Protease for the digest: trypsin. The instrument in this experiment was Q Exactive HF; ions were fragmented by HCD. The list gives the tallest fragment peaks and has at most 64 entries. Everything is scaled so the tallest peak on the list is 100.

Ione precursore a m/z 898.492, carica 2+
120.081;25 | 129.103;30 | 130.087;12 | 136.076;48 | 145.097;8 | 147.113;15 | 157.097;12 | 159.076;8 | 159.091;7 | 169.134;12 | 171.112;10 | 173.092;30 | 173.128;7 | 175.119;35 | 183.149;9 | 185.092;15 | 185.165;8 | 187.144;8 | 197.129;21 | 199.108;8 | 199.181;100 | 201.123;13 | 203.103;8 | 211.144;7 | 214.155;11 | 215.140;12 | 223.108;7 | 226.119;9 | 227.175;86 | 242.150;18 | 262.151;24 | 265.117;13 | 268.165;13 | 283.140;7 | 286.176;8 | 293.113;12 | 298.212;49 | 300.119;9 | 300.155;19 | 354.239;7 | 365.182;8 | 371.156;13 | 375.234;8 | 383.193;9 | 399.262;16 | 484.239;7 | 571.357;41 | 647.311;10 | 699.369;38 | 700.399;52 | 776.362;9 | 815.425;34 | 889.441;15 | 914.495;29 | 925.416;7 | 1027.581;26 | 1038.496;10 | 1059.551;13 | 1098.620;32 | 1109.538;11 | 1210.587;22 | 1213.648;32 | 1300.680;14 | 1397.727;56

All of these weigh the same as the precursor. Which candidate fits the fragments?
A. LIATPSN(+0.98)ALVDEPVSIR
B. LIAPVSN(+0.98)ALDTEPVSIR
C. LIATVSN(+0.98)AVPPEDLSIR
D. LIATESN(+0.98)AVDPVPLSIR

It is A, LIATPSN(+0.98)ALVDEPVSIR.

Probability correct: 0.99
Peak assignments:
  145.10 AT-CO internal
  157.10 PS-CO internal
  169.13 PV-CO internal
  171.11 TP-CO internal
  173.09 AT internal
  173.13 SI-CO internal
  175.12 y1
  185.09 PS internal
  197.13 PV internal
  199.11 TP internal
  199.18 a2
  201.12 SI internal
  227.18 b2
  268.17 IAT-H2O internal
  286.18 IAT internal
  298.21 b3
  300.12 PSN(+0.98) internal
  300.16 N(+0.98)AL internal
  371.16 PSN(+0.98)A internal
  375.23 y3
  399.26 b4
  484.24 PSN(+0.98)AL internal
  571.36 y5
  699.37 y13 2+
  700.40 y6
  815.43 y7
  914.50 y8
  1027.58 y9
  1098.62 y10
  1213.65 y11
  1300.68 y12
  1397.73 y13